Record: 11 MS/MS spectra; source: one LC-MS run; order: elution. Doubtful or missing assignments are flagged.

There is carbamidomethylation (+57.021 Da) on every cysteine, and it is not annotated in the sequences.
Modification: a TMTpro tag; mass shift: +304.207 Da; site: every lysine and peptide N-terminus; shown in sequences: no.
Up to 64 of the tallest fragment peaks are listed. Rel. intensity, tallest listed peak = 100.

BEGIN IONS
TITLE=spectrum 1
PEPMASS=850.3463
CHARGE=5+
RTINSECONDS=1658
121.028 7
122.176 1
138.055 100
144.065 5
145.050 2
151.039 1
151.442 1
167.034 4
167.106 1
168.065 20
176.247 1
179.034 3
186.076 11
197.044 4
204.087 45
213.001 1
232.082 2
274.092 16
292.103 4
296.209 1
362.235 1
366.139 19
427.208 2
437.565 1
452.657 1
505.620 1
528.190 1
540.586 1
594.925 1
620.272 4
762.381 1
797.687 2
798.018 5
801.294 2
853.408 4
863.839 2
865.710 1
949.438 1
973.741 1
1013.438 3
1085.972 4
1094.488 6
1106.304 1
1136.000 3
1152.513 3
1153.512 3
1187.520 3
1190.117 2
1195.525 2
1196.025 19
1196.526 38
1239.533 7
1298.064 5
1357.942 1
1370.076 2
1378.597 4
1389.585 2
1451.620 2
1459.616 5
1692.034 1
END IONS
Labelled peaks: 138.055 [oxonium HexNAc fragment], 144.065 [oxonium HexNAc fragment], 168.065 [oxonium HexNAc-2H2O], 186.076 [oxonium HexNAc-H2O], 204.087 [oxonium HexNAc], 274.092 [oxonium NeuAc-H2O], 292.103 [oxonium NeuAc], 362.235 [b1+], 366.139 [oxonium HexHexNAc], 427.208 [y7++], 528.190 [oxonium Hex2HexNAc], 620.272 [y10++], 797.687 [Y1+++], 798.018 [Y1+++ M+1], 853.408 [y7+], 949.438 [b6+], 1013.438 [y8+], 1094.488 [Y0++], 1196.025 [Y1++], 1196.526 [Y1++ M+1], 1239.533 [y10+], 1378.597 [Y3++], 1459.616 [Y4++]
Interpretation: GPNCSEPECPGNCHLR carrying about 2060 Da of N-glycan of unsettled composition
Confidence: highly likely

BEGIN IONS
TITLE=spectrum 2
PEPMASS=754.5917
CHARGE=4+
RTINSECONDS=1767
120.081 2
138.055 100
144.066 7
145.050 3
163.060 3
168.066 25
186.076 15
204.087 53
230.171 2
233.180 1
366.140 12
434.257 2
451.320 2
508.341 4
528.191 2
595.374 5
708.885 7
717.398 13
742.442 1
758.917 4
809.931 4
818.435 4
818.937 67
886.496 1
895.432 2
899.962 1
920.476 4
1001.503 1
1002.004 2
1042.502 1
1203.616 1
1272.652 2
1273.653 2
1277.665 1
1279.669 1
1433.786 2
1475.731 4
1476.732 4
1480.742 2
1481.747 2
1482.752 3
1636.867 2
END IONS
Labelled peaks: 120.081 [immonium F], 138.055 [oxonium HexNAc fragment], 144.066 [oxonium HexNAc fragment], 168.066 [oxonium HexNAc-2H2O], 186.076 [oxonium HexNAc-H2O], 204.087 [oxonium HexNAc], 366.140 [oxonium HexHexNAc], 434.257 [b1+], 451.320 [y1+], 508.341 [y2+], 528.191 [oxonium Hex2HexNAc], 595.374 [y3+], 717.398 [Y0++], 742.442 [y4+], 818.937 [Y1++], 886.496 [y6+], 920.476 [Y2++], 1001.503 [Y3++], 1002.004 [Y3++ M+1], 1433.786 [Y0+], 1636.867 [Y1+]
Interpretation: EN(HexNAc3Hex6)GSFSGK
Confidence: highly likely

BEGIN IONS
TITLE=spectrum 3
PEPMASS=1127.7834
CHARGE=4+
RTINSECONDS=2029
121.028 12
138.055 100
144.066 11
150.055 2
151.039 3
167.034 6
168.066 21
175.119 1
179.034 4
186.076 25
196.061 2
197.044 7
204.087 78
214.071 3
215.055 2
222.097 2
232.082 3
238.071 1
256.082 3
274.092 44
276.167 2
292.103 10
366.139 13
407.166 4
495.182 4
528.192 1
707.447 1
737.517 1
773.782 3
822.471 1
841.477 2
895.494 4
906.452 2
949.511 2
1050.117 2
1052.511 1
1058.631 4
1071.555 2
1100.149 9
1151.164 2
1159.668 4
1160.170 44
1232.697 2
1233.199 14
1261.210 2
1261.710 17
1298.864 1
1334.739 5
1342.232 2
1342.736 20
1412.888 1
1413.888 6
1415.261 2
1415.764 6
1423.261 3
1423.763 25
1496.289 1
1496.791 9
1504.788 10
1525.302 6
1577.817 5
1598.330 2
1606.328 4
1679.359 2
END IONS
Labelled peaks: 138.055 [oxonium HexNAc fragment], 144.066 [oxonium HexNAc fragment], 168.066 [oxonium HexNAc-2H2O], 175.119 [y1+], 186.076 [oxonium HexNAc-H2O], 204.087 [oxonium HexNAc], 274.092 [oxonium NeuAc-H2O], 276.167 [y2+], 292.103 [oxonium NeuAc], 366.139 [oxonium HexHexNAc], 528.192 [oxonium Hex2HexNAc], 707.447 [b4++], 737.517 [b1+], 773.782 [Y1+++], 822.471 [Y1+Fuc+++], 841.477 [Y2+++], 895.494 [Y3+++], 949.511 [Y4+++], 1058.631 [Y0++], 1160.170 [Y1++], 1233.199 [Y1+Fuc++], 1261.710 [Y2++], 1298.864 [b3+], 1334.739 [Y2+Fuc++], 1342.736 [Y3++], 1413.888 [b4+], 1423.763 [Y4++], 1504.788 [Y5++]
Interpretation: KKEDALN(HexNAc5Hex4Fuc1NeuAc2)ETR
Confidence: highly likely

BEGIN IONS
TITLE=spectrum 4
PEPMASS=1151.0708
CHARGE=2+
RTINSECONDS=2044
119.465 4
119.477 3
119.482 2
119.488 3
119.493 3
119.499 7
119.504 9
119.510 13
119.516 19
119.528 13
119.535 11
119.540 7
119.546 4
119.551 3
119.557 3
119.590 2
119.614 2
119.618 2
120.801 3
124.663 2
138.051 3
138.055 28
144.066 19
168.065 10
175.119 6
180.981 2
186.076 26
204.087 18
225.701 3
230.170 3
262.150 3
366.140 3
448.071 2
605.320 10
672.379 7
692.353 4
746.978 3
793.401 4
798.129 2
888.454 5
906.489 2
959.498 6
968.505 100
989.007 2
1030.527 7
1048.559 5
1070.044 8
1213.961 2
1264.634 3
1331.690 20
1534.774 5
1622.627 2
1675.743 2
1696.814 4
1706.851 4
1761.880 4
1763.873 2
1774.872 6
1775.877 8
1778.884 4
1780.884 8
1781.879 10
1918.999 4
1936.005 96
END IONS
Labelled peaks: 138.055 [oxonium HexNAc fragment], 144.066 [oxonium HexNAc fragment], 168.065 [oxonium HexNAc-2H2O], 175.119 [y1+], 186.076 [oxonium HexNAc-H2O], 204.087 [oxonium HexNAc], 366.140 [oxonium HexHexNAc], 605.320 [b3+], 672.379 [y6+], 692.353 [b4+], 793.401 [b5+], 888.454 [y8+], 906.489 [b6+], 959.498 [y9+], 968.505 [Y0++], 1030.527 [y10+], 1048.559 [b8+], 1070.044 [Y1++], 1264.634 [b10+], 1331.690 [y13+], 1761.880 [b15+], 1936.005 [Y0+]
Interpretation: GQDSTIAASEQQVAAR + O-linked sugar of composition HexNAc1Hex1 (+365.132 Da) (site open)
Confidence: highly likely

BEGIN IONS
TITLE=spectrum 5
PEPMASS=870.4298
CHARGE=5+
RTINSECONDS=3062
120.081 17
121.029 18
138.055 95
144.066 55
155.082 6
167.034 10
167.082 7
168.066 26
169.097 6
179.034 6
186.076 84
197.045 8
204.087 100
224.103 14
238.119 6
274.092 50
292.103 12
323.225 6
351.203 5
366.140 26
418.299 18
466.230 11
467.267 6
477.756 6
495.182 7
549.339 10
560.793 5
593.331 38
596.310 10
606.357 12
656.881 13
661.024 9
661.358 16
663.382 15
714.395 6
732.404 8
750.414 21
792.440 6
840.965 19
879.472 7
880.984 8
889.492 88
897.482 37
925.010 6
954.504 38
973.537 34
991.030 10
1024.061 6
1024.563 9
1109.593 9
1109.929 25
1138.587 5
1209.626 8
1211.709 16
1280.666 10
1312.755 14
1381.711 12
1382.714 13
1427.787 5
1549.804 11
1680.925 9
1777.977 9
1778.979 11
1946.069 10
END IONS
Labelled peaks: 120.081 [immonium F], 138.055 [oxonium HexNAc fragment], 144.066 [oxonium HexNAc fragment], 155.082 [int. GP], 168.066 [oxonium HexNAc-2H2O], 169.097 [int. PA], 186.076 [oxonium HexNAc-H2O], 204.087 [oxonium HexNAc], 274.092 [oxonium NeuAc-H2O], 292.103 [oxonium NeuAc], 351.203 [int. PPGV], 366.140 [oxonium HexHexNAc], 418.299 [b1+], 466.230 [int. PPGVD], 549.339 [b2+], 593.331 [y14+++], 606.357 [y8++], 656.881 [y9++], 663.382 [b3+], 714.395 [y10++], 732.404 [b4-H2O+], 750.414 [b4+], 792.440 [y12++], 840.965 [y13++], 879.472 [b5-H2O+], 880.984 [y14-NH3++], 889.492 [y14++], 897.482 [b5+], 925.010 [y15++], 954.504 [b6+], 973.537 [y16++], 1024.061 [y17++], 1024.563 [y17++ M+1], 1109.593 [Y0+++], 1109.929 [Y0+++ M+1], 1138.587 [b8+], 1209.626 [b9+], 1211.709 [y8+], 1280.666 [b10+], 1312.755 [y9+], 1381.711 [b11+], 1382.714 [b11+ M+1], 1427.787 [y10+], 1549.804 [b13+], 1680.925 [y13+], 1777.977 [y14+], 1778.979 [y14+ M+1], 1946.069 [y16+]
Interpretation: IMNSFGPSAATPAPPGVDTPPPSRPEK with O-linked sugar of composition HexNAc2Hex2NeuAc1 (+1021.360 Da) (unlocalised)
Confidence: highly likely

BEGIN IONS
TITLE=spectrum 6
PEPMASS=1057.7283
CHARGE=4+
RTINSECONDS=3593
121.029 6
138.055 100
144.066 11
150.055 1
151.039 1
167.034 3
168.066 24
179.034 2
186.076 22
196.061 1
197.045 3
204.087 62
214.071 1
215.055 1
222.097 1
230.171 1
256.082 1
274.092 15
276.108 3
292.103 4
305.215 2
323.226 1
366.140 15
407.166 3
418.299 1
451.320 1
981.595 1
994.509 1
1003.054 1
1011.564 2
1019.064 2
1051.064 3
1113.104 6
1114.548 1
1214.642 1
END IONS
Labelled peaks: 138.055 [oxonium HexNAc fragment], 144.066 [oxonium HexNAc fragment], 168.066 [oxonium HexNAc-2H2O], 186.076 [oxonium HexNAc-H2O], 204.087 [oxonium HexNAc], 274.092 [oxonium NeuAc-H2O], 292.103 [oxonium NeuAc], 305.215 [tag ion], 366.140 [oxonium HexHexNAc], 418.299 [b1+], 451.320 [y1+], 981.595 [b6+], 1011.564 [Y0++], 1113.104 [Y1++], 1214.642 [Y2++]
Interpretation: ITYSIVQTN(HexNAc4Hex5NeuAc2)CSK with an M+1 precursor
Confidence: highly likely

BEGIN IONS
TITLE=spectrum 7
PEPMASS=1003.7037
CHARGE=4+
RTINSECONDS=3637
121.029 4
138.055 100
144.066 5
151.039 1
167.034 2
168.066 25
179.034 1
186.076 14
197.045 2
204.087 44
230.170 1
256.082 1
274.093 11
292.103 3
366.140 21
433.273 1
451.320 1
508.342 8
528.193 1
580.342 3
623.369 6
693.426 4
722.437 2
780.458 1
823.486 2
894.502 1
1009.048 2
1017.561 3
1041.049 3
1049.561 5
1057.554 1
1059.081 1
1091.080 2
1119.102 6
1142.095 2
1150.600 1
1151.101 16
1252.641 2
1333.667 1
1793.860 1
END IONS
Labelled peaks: 138.055 [oxonium HexNAc fragment], 144.066 [oxonium HexNAc fragment], 168.066 [oxonium HexNAc-2H2O], 186.076 [oxonium HexNAc-H2O], 204.087 [oxonium HexNAc], 274.093 [oxonium NeuAc-H2O], 292.103 [oxonium NeuAc], 366.140 [oxonium HexHexNAc], 433.273 [b2+], 451.320 [y1+], 508.342 [y2+], 528.193 [oxonium Hex2HexNAc], 580.342 [b3+], 623.369 [y3+], 693.426 [b4+], 722.437 [y4+], 780.458 [b5+], 823.486 [y5+], 894.502 [b6+], 1049.561 [Y0++], 1057.554 [y7+], 1151.101 [Y1++], 1252.641 [Y2++], 1333.667 [Y3++]
Interpretation: GAFISN(HexNAc4Hex5NeuAc1)FSM(ox)TVDGK
Confidence: highly likely

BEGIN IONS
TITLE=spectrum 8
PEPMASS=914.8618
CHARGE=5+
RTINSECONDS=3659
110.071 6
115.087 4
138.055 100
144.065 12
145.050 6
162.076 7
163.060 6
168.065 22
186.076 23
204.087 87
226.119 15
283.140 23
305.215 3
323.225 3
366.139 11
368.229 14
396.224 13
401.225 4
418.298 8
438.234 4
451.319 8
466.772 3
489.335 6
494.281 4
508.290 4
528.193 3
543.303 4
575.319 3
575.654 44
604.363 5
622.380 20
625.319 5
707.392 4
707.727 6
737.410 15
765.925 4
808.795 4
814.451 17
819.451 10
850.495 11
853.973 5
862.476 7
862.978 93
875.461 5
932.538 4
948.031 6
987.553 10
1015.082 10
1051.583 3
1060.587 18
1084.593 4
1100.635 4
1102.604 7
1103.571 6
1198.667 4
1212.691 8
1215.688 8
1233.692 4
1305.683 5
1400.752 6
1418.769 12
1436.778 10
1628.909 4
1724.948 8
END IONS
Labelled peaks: no ion series assigned
Interpretation: no confident match

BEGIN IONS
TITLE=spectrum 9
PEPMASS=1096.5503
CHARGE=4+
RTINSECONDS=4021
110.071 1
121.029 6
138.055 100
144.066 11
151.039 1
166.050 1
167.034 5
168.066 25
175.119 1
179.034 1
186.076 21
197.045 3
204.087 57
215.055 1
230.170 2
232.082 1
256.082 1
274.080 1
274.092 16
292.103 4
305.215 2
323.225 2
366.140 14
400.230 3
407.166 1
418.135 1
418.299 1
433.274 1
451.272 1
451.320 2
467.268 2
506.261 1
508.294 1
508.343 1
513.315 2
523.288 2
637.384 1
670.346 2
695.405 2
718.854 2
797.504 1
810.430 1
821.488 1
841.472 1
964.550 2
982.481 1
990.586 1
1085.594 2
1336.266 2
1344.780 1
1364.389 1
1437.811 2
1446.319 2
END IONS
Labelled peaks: no ion series assigned
Interpretation: unassigned

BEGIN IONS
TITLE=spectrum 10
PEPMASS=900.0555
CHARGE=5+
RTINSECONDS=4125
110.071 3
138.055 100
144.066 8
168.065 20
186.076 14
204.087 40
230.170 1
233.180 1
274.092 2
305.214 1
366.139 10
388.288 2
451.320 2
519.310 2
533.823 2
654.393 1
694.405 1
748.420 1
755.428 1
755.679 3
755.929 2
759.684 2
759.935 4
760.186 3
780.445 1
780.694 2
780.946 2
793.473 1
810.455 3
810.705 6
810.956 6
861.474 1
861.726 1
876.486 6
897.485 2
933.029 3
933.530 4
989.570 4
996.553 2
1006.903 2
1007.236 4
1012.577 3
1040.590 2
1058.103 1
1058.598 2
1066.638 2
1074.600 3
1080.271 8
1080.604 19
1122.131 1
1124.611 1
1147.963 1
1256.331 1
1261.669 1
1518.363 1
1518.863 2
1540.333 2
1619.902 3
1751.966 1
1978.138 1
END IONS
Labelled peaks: 110.071 [immonium H], 138.055 [oxonium HexNAc fragment], 144.066 [oxonium HexNAc fragment], 168.065 [oxonium HexNAc-2H2O], 186.076 [oxonium HexNAc-H2O], 204.087 [oxonium HexNAc], 305.214 [tag ion], 366.139 [oxonium HexHexNAc], 451.320 [y1+], 519.310 [b2+], 533.823 [b4++], 654.393 [b6++], 694.405 [y3+], 748.420 [b14+++], 759.684 [Y0++++], 759.935 [Y0++++ M+1], 760.186 [Y0++++ M+2], 793.473 [y4+], 810.455 [b9-NH3++], 876.486 [b10++], 933.029 [b11++], 933.530 [b11++ M+1], 989.570 [b12++], 1012.577 [Y0+++], 1040.590 [y6-H2O+], 1058.103 [b13++], 1058.598 [y6+], 1066.638 [b4+], 1080.271 [Y1+++], 1080.604 [Y1+++ M+1], 1122.131 [b14++], 1147.963 [Y2+++], 1518.363 [Y0++], 1518.863 [Y0++ M+1], 1619.902 [b9-NH3+], 1751.966 [b10+], 1978.138 [b12+]
Interpretation: VDKDLQSLEDILHQVEN(HexNAc4Hex4)K
Confidence: highly likely

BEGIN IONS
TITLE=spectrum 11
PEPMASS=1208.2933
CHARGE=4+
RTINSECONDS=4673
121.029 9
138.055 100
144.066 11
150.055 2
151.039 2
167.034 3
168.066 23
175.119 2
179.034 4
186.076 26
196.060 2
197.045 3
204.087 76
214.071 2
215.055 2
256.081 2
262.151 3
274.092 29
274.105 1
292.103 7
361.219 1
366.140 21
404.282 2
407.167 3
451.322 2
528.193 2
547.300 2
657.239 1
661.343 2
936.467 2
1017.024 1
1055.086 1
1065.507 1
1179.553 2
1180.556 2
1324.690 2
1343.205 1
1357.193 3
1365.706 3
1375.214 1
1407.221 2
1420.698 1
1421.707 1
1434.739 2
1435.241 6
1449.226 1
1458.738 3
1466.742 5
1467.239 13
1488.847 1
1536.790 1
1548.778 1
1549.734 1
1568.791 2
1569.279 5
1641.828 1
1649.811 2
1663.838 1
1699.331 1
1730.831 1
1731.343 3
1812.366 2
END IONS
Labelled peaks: 138.055 [oxonium HexNAc fragment], 144.066 [oxonium HexNAc fragment], 168.066 [oxonium HexNAc-2H2O], 175.119 [y1+], 186.076 [oxonium HexNAc-H2O], 204.087 [oxonium HexNAc], 262.151 [y2+], 274.092 [oxonium NeuAc-H2O], 292.103 [oxonium NeuAc], 361.219 [y3+], 366.140 [oxonium HexHexNAc], 528.193 [oxonium Hex2HexNAc], 547.300 [y4+], 657.239 [oxonium HexHexNAcNeuAc], 661.343 [y5+], 936.467 [y7+], 1065.507 [y8+], 1179.553 [y9+], 1180.556 [y9+ M+1], 1357.193 [Y0++], 1420.698 [y11+], 1421.707 [y11+ M+1], 1458.738 [Y1++], 1549.734 [y12+]
Interpretation: MLN(HexNAc5Hex5NeuAc1)TSSLLEQLNEQFNWVSR
Confidence: highly likely

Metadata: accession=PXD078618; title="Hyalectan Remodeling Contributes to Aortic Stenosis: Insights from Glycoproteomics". Sampled organism(s): Homo sapiens. Experimental condition: material: aortic valve leaflet; extract: guanidine HCl extract, glycopeptide enriched (HILIC-Z); multiplexed groups: control valve, noncalcified and calcified regions of diseased valve, pooled reference. Proteins were proteolysed with trypsin. Fragmentation by HCD; spectra measured on Orbitrap Ascend.